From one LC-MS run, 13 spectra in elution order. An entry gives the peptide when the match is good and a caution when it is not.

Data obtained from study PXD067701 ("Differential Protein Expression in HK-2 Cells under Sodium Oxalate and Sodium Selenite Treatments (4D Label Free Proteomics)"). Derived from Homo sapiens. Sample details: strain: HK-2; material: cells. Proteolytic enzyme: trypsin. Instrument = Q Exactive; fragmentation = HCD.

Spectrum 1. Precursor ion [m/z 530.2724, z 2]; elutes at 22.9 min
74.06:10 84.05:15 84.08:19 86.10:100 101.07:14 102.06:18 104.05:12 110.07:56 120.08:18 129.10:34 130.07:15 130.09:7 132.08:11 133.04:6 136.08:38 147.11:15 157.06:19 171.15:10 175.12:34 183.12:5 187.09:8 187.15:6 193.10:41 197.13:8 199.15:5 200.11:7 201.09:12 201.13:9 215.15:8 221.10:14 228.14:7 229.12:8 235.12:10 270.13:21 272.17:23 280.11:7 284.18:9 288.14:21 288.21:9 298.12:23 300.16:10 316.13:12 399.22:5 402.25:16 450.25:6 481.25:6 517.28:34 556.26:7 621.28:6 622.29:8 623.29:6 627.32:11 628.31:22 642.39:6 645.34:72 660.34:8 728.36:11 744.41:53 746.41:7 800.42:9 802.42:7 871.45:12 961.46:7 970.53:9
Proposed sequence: EWVQDNIR
Confidence: near certain, 99%
Calculated mass: 1058.5145 Da
Mass error: +14.8 ppm
Matched intensity: 42%
Bonds covered: 6 of 7
Peak labels: 175.12 -> y1, 288.21 -> y2, 402.25 -> y3, 517.28 -> y4, 645.34 -> y5, 744.41 -> y6, 316.13 -> b2, 628.31 -> y5-17, 298.12 -> b2-18, 102.06 -> a1, 288.14 -> a2, 84.05 -> immonium E-18, 86.10 -> immonium L/I, 101.07 -> immonium Q

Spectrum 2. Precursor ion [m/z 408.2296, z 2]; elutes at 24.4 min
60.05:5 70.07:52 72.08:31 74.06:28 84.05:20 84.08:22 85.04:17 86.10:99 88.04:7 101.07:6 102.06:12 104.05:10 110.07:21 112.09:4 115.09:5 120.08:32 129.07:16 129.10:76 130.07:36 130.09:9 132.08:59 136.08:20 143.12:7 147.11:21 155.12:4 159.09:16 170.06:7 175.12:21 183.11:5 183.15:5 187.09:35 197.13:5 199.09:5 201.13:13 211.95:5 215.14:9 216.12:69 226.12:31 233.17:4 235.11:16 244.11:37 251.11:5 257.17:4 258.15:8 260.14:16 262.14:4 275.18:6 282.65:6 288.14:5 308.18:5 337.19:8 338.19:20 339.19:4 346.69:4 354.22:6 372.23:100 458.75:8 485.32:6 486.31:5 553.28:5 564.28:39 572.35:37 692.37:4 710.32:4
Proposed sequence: GWSLPQK
Confidence: near certain, 99%
Calculated mass: 814.4337 Da
Mass error: +13.4 ppm
Matched intensity: 49%
Bonds covered: 5 of 6
Peak labels: 147.11 -> y1, 275.18 -> y2, 372.23 -> y3, 485.32 -> y4, 572.35 -> y5, 244.11 -> b2, 129.10 -> y1-18, 130.09 -> y1-17, 354.22 -> y3-18, 216.12 -> a2, 60.05 -> immonium S, 70.07 -> immonium P, 84.05 -> immonium Q-17, 84.08 -> immonium K-17, 86.10 -> immonium L/I, 101.07 -> immonium Q, 159.09 -> immonium W

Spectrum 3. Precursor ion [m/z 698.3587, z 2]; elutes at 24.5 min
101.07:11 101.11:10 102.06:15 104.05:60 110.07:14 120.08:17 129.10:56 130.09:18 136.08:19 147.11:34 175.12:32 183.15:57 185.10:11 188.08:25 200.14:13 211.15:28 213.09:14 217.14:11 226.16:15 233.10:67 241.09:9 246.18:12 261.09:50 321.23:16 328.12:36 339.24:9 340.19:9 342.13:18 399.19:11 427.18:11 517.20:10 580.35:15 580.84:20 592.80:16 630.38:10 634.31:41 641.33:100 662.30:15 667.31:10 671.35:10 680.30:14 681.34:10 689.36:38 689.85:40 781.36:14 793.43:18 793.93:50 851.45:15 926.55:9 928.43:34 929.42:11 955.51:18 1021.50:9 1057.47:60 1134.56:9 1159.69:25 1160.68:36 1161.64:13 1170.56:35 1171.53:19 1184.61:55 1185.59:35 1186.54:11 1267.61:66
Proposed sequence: no peptide assigned

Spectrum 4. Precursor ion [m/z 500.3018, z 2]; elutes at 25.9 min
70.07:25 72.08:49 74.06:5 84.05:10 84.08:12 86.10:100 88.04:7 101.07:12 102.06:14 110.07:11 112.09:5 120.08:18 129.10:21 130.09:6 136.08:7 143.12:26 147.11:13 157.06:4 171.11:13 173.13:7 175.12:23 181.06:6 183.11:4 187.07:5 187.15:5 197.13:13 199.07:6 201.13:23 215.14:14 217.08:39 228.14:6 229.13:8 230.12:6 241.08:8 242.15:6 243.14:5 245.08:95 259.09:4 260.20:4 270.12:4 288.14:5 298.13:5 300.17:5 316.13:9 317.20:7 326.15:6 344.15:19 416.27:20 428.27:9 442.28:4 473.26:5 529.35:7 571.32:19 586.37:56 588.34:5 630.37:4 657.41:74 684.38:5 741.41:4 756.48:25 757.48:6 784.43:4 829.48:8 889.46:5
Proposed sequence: AVGALEAQLK
Confidence: likely, 70%
Not ruled out: anything else, long shot, 30%
Peak labels: 147.11 -> y1, 260.20 -> y2, 588.34 -> y5, 829.48 -> y8, 171.11 -> b2, 228.14 -> b3, 129.10 -> y1-18, 130.09 -> y1-17, 143.12 -> a2, 242.15 -> internal GAL, 72.08 -> immonium V, 84.05 -> immonium E-18, 84.08 -> immonium K-17, 86.10 -> immonium L/I, 101.07 -> immonium Q, 102.06 -> immonium E

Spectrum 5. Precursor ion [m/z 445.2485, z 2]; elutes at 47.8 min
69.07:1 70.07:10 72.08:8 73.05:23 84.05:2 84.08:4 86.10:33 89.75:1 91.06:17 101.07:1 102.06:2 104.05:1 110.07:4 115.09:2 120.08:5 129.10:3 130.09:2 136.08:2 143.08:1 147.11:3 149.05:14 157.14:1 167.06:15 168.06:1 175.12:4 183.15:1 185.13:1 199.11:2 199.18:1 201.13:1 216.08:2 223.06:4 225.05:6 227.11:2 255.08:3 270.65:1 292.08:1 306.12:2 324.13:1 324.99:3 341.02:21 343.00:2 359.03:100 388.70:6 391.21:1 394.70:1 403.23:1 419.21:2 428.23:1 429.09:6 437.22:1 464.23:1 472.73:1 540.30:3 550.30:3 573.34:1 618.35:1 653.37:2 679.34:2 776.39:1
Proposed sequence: LPELFDR
Confidence: likely, 80%
Not ruled out: anything else, long shot, 20%
Peak labels: 175.12 -> y1, 437.22 -> y3, 550.30 -> y4, 679.34 -> y5, 776.39 -> y6, 388.70 -> y6^2, 419.21 -> y3-18, 183.15 -> a2, 70.07 -> immonium P, 84.05 -> immonium E-18, 86.10 -> immonium L/I, 102.06 -> immonium E, 120.08 -> immonium F

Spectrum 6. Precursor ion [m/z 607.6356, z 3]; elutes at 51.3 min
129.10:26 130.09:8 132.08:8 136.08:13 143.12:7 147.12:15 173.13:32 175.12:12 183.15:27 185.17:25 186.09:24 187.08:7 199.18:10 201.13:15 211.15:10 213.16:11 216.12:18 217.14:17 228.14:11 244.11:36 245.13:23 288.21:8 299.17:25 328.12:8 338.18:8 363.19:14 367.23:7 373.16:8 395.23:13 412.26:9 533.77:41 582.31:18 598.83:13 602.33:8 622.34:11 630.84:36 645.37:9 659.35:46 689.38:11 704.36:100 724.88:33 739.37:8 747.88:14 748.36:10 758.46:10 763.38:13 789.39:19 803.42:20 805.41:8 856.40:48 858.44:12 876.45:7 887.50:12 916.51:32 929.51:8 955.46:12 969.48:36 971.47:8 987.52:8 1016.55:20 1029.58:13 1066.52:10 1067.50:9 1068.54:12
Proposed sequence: GWEMGPPGNWSPRPPR
Confidence: very likely, 90%
Calculated mass: 1819.8577 Da
Mass error: +15.0 ppm
Matched intensity: 21%
Bonds covered: 6 of 15
Peak labels: 175.12 -> y1, 582.31 -> y10^2, 630.84 -> y11^2, 659.35 -> y12^2, 724.88 -> y13^2, 789.39 -> y14^2, 244.11 -> b2, 373.16 -> b3, 622.34 -> y11-17^2, 216.12 -> a2

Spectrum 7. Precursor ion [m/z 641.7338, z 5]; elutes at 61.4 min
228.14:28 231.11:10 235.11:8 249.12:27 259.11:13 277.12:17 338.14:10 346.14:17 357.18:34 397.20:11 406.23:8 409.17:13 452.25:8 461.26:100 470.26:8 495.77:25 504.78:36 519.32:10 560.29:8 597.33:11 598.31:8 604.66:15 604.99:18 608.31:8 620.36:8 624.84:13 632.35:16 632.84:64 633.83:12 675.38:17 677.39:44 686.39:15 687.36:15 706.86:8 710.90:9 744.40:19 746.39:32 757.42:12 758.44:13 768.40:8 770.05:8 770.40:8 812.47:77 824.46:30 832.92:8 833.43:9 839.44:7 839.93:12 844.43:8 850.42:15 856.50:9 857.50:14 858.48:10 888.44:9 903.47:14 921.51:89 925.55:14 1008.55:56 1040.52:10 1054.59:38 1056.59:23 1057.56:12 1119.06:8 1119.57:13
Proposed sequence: no confident match

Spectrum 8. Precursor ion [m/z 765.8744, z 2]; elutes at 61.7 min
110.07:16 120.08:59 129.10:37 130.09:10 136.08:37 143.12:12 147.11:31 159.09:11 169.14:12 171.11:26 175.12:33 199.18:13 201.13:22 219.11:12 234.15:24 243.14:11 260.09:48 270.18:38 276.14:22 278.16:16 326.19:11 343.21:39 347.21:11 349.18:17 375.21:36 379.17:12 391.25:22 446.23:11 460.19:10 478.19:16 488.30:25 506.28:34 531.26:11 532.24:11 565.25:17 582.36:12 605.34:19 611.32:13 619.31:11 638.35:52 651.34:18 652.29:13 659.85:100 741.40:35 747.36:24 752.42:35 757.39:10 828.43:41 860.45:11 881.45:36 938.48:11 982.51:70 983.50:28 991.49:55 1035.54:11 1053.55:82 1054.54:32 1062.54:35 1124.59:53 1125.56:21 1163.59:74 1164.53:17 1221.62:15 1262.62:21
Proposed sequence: SGDFAATEFVYPAR
Confidence: near certain, 99%
Calculated mass: 1529.7151 Da
Mass error: +12.5 ppm
Matched intensity: 33%
Bonds covered: 10 of 13
Peak labels: 175.12 -> y1, 343.21 -> y3, 506.28 -> y4, 605.34 -> y5, 752.42 -> y6, 881.45 -> y7, 982.51 -> y8, 1053.55 -> y9, 1124.59 -> y10, 260.09 -> b3, 326.19 -> y3-17, 1035.54 -> y9-18, 460.19 -> b5-18, 120.08 -> immonium F, 136.08 -> immonium Y

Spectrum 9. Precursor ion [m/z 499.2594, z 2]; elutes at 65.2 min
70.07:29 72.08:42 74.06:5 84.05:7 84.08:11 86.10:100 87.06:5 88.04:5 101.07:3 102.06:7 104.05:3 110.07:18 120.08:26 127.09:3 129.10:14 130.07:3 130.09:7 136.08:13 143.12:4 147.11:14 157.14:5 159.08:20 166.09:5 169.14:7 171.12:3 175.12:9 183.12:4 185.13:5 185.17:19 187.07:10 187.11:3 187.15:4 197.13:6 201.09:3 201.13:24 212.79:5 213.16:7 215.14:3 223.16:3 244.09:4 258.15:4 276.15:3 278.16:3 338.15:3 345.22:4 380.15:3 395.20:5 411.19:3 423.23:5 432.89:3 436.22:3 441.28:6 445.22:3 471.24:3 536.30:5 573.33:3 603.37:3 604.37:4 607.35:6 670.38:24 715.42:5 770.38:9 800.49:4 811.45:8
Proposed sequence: DAGFALFEK
Confidence: very likely, 85%
Not ruled out: anything else, long shot, 15%
Calculated mass: 996.4916 Da
Mass error: +12.6 ppm
Matched intensity: 42%
Bonds covered: 5 of 8
Peak labels: 147.11 -> y1, 423.23 -> y3, 607.35 -> y5, 811.45 -> y7, 187.07 -> b2, 244.09 -> b3, 129.10 -> y1-18, 130.09 -> y1-17, 258.15 -> y2-18, 88.04 -> a1, 159.08 -> a2, 84.05 -> immonium E-18, 84.08 -> immonium K-17, 86.10 -> immonium L/I, 102.06 -> immonium E, 120.08 -> immonium F

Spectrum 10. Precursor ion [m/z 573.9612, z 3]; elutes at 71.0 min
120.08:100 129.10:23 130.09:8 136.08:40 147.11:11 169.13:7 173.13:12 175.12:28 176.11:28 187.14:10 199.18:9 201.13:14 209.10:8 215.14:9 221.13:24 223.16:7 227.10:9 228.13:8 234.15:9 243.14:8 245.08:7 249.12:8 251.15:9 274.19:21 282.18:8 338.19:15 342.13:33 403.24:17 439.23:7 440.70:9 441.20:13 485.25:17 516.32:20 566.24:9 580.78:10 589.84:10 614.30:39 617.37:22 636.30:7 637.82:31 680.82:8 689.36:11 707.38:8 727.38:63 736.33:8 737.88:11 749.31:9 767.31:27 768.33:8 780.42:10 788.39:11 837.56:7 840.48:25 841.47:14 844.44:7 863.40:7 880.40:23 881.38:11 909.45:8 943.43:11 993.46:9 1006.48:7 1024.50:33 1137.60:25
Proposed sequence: AHDQNSNLLIEYFR
Confidence: near certain, 99%
Calculated mass: 1718.8376 Da
Mass error: +14.0 ppm
Matched intensity: 43%
Bonds covered: 8 of 13
Peak labels: 175.12 -> y1, 485.25 -> y3, 614.30 -> y4, 727.38 -> y5, 840.48 -> y6, 209.10 -> b2, 566.24 -> b5, 767.31 -> b7, 880.40 -> b8, 440.70 -> b8^2, 1137.60 -> y9-17, 749.31 -> b7-18, 215.14 -> internal IE-28, 228.13 -> internal NL, 243.14 -> internal IE, 120.08 -> immonium F, 136.08 -> immonium Y

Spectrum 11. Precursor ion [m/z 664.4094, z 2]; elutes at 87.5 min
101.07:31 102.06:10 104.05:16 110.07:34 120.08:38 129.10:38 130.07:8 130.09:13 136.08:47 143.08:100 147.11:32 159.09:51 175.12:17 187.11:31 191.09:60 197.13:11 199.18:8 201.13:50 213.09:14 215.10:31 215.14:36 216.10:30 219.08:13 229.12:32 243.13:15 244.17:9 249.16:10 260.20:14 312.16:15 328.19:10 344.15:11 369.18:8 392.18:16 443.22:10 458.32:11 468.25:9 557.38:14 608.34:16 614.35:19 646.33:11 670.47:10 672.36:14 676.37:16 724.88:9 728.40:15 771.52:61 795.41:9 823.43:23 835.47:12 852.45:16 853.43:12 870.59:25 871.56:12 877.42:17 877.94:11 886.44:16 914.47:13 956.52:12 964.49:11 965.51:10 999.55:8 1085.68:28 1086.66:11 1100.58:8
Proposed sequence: EISQVTIVGIIR
Confidence: near certain, 99%
Calculated mass: 1326.7871 Da
Mass error: +12.9 ppm
Matched intensity: 21%
Bonds covered: 7 of 11
Peak labels: 175.12 -> y1, 458.32 -> y4, 557.38 -> y5, 670.47 -> y6, 771.52 -> y7, 870.59 -> y8, 1085.68 -> y10, 243.13 -> b2, 312.16 -> b3-18, 102.06 -> a1, 215.14 -> a2, 101.07 -> immonium Q

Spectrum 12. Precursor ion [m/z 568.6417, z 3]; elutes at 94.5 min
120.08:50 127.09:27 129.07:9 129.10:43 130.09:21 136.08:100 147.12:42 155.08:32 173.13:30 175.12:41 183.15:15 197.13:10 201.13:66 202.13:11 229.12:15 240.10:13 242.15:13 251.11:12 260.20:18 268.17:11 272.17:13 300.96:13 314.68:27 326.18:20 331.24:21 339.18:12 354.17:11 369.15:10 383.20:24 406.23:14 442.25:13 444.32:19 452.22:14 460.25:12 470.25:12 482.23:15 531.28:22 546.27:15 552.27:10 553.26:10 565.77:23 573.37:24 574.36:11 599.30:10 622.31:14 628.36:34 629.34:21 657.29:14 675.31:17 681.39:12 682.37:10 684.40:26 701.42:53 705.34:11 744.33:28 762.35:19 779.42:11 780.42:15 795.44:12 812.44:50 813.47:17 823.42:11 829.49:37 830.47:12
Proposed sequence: GPLDYESLQQELALK
Confidence: near certain, 99%
Calculated mass: 1702.8778 Da
Mass error: +15.0 ppm
Matched intensity: 56%
Bonds covered: 13 of 14
Peak labels: 147.12 -> y1, 260.20 -> y2, 331.24 -> y3, 444.32 -> y4, 573.37 -> y5, 701.42 -> y6, 829.49 -> y7, 155.08 -> b2, 268.17 -> b3, 383.20 -> b4, 546.27 -> b5, 675.31 -> b6, 762.35 -> b7, 129.10 -> y1-18, 130.09 -> y1-17, 684.40 -> y6-17, 812.44 -> y7-17, 406.23 -> y7-18^2, 657.29 -> b6-18, 744.33 -> b7-18, 127.09 -> a2, 173.13 -> internal SL-28, 201.13 -> internal SL, 326.18 -> internal PLD, 136.08 -> immonium Y

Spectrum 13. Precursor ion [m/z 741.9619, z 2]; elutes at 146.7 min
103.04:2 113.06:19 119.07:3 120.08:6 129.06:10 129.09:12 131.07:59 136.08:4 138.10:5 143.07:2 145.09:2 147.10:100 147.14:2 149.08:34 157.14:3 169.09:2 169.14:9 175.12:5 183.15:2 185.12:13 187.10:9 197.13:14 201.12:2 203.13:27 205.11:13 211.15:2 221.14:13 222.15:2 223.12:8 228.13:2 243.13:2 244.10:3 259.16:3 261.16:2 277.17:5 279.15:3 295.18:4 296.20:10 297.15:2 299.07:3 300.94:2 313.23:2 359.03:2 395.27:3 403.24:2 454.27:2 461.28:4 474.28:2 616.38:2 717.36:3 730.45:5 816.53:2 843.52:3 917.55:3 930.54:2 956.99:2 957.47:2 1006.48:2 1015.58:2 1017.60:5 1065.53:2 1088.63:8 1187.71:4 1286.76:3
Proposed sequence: PVVVASSLGLVSLGGK
Confidence: likely, 80%
Not ruled out: anything else, long shot, 20%
Peak labels: 261.16 -> y3, 461.28 -> y5, 730.45 -> y8, 843.52 -> y9, 1017.60 -> y11, 1088.63 -> y12, 1187.71 -> y13, 1286.76 -> y14, 197.13 -> b2, 296.20 -> b3, 395.27 -> b4, 169.14 -> a2